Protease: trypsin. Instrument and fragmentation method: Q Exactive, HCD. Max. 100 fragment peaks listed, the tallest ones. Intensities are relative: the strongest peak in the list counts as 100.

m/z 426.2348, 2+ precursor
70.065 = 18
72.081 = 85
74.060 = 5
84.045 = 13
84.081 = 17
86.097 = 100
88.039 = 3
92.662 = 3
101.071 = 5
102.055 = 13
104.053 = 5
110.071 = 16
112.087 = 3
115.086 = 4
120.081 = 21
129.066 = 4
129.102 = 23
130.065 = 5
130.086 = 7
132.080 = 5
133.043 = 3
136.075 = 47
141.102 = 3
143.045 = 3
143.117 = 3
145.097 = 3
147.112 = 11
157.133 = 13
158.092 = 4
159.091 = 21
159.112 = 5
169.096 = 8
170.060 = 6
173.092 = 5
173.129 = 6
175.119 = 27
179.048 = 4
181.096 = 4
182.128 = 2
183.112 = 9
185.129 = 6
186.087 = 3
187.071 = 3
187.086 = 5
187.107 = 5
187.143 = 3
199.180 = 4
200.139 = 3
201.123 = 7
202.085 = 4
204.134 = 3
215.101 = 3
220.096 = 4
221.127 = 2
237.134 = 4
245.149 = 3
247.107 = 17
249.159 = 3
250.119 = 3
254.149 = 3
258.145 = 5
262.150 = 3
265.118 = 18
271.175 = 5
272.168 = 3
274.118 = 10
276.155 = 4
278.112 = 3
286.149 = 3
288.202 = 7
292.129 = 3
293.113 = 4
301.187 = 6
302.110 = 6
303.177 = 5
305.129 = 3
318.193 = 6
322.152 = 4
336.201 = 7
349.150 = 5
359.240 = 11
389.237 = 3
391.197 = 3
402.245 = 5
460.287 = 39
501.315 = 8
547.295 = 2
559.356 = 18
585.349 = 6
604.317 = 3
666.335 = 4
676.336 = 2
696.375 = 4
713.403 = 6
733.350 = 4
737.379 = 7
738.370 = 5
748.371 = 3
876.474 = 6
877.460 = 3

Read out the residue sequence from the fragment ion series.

Given a precursor m/z of 426.2348 and a charge of 2+, the neutral mass equals 850.455 Da.

The y-ion series, read from the C-terminus, with a start of 19.018 (water plus a proton):
y1 175.119: +156.101 = R
y2 288.202: +113.083 = L/I
y3 359.240: +71.038 = A
y4 460.287: +101.047 = T
y5 559.356: +99.069 = V
MH+ exceeds the last y ion by 292.11, corresponding to possibly E + Y (order not shown)

So far the sequence reads [292.11]VTALR, with masses in place of the unread parts. I and L are not distinguished.

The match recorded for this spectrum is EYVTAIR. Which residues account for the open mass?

The gap of 292.11 is EY, calculated 292.106.
Whole peptide: calculated 850.455 Da, measured 850.455.

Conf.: very likely
Peaks accounted for:
  72.081 imm. V
  74.060 imm. T
  84.045 imm. E-H2O
  86.097 imm. L/I
  102.055 a(1)
  112.087 imm. R-NH3
  136.075 imm. Y
  145.097 internal TA-CO
  157.133 internal AI-CO
  158.092 y(1)-NH3
  173.092 internal TA
  173.129 internal VT-CO
  175.119 y(1)
  183.112 internal VT-H2O
  185.129 internal AI
  201.123 internal VT
  265.118 a(2)
  271.175 y(2)-NH3
  288.202 y(2)
  293.113 b(2)
  359.240 y(3)
  460.287 y(4)
  559.356 y(5)